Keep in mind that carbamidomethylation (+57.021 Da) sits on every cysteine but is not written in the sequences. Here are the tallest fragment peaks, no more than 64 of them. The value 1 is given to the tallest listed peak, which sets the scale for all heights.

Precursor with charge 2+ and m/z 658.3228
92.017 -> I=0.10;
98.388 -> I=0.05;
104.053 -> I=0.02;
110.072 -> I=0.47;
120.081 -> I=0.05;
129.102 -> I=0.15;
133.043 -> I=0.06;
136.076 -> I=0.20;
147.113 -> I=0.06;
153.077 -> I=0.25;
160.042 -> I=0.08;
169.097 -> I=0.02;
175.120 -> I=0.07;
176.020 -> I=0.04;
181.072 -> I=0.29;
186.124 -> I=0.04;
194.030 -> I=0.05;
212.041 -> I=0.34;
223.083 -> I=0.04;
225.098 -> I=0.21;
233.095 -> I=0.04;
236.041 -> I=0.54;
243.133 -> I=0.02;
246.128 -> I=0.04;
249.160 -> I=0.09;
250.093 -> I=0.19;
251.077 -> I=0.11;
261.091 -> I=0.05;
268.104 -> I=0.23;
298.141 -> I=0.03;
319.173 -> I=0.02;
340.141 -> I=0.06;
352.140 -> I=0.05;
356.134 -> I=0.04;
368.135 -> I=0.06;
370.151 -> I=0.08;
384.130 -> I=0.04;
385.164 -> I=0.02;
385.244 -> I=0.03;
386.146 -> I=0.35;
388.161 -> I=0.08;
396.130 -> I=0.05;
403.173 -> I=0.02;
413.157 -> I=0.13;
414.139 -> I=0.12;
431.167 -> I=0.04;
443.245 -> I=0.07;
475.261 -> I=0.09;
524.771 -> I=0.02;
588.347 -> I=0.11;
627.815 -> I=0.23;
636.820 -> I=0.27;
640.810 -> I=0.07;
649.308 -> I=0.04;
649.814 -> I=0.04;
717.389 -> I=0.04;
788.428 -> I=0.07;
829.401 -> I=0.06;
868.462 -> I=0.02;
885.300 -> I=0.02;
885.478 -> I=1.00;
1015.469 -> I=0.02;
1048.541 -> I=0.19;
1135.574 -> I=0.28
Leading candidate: (carb)-HSYPAEIGVGSR
Confidence: strong
PTMs: carbamylation on the N-terminus; Calculated mass: 1314.6317 Da; Precursor mass error: -0.5 ppm; Cleavages seen: 9 of 11; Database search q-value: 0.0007; Protein match: ZP domain-containing protein (NEMVEDRAFT_v1g245496, A7SIJ9); Protein's organism: Nematostella vectensis; Residues whose order the peaks leave open: G8-V9, G10-S11
Annotated peaks:
- imm H, 110.072
- imm Y, 136.076
- a1, 153.077
- internal-PA, 169.097
- y1, 175.120
- b1, 181.072
- internal-EI, 243.133
- b2-H2O, 250.093
- b2, 268.104
- internal-PAE, 298.141
- y3, 319.173
- a3, 403.173
- b3-H2O, 413.157
- b3, 431.167
- y9++, 443.245
- y5, 475.261
- y10++, 524.771
- y6, 588.347
- precursor-NH3++, 649.814
- y7, 717.389
- y8, 788.428
- y9, 885.478
- y10, 1048.541
- y11, 1135.574

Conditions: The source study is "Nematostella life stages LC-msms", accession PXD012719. The sample was prepared from Nematostella vectensis. Proteins were cut into peptides with trypsin. Acquired on Q Exactive with HCD.